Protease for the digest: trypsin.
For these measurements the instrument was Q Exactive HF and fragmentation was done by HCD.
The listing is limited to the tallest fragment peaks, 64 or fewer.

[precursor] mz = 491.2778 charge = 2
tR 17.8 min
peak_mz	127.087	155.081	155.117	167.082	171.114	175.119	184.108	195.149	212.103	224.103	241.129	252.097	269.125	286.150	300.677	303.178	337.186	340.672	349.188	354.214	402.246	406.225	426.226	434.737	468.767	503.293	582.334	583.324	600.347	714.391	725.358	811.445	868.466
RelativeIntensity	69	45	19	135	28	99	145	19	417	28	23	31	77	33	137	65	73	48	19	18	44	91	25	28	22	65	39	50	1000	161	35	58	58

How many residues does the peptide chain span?
9 residues.

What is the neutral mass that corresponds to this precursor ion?
The m/z less the proton mass (1.00728), all multiplied by 2, is 980.541 Da.

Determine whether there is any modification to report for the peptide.
No, there is none to report.

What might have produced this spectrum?
1. LGPNPTVQR	99%

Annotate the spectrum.
600.347  y5
212.103  internal-PN
714.391  y6
184.108  internal-PN-CO
300.677  y5^2+
175.119  y1
406.225  y7^2+
269.125  internal-GPN
127.087  internal-GP-CO
303.178  y2
503.293  y4
811.445  y7
868.466  y8
583.324  y5-NH3
155.081  internal-GP
402.246  y3
582.334  y5-H2O
286.150  y2-NH3
171.114  b2
434.737  y8^2+
426.226  y8-NH3^2+
349.188  y6-NH3^2+